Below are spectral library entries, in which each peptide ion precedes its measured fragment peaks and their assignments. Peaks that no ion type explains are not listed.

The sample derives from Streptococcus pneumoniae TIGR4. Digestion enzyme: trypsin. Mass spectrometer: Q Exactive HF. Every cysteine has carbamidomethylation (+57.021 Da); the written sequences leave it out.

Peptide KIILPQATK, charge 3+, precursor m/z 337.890
<peaks>
86.097,100 <imm. L/I>
101.108,6 <a1>
129.102,33 <y1-H2O>
130.087,18 <y1-NH3>
147.113,32 <y1>
248.162,9 <y2>
319.201,11 <y3>
355.269,15 <b3>
430.231,14 <y4-NH3>
468.350,17 <b4>
</peaks>
Posterior probability: 99%